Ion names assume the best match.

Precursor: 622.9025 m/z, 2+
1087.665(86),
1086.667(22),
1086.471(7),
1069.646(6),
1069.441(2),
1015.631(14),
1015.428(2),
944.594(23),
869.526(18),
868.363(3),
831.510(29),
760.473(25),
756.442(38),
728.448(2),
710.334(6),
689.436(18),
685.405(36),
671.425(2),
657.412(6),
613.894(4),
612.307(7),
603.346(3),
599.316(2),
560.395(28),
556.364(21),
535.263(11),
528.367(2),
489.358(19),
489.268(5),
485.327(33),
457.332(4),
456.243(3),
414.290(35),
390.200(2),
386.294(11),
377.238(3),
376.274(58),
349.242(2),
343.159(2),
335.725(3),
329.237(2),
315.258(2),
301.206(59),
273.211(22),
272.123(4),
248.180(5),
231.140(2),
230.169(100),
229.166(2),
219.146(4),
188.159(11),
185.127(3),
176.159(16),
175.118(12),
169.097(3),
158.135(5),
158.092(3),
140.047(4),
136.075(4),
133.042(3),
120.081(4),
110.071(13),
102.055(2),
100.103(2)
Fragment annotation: 102.055 (Imm-E) | 185.127 (int(LA)) | 230.169 (whole tag) | 272.123 (int(AAE)) | 273.211 (a1) | 301.206 (b1) | 343.159 (int(AAEA)) | 376.274 (y1) | 386.294 (a2) | 414.290 (b2) | 457.332 (a3) | 485.327 (b3) | 489.358 (y2) | 528.367 (a4) | 556.364 (b4) | 560.395 (y3) | 613.894 (precursor-18^2+) | 657.412 (a5) | 671.425 (y4-18) | 685.405 (b5) | 689.436 (y4) | 728.448 (a6) | 756.442 (b6) | 760.473 (y5) | 831.510 (y6) | 869.526 (b7) | 944.594 (y7)
Rank 1: [+229.1629]-ALAAEAIK[+229.1629]
P(correct): 99%
Precursor error: -0.1 ppm
Explained intensity: 68%
Bonds covered: 7 of 7
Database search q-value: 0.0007

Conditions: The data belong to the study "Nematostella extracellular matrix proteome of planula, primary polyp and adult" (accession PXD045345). Biological source: Nematostella vectensis. Conditions of this sample: material: decellularized mesoglea (extracellular matrix). The proteins were cleaved with trypsin. Spectra were acquired on Q Exactive.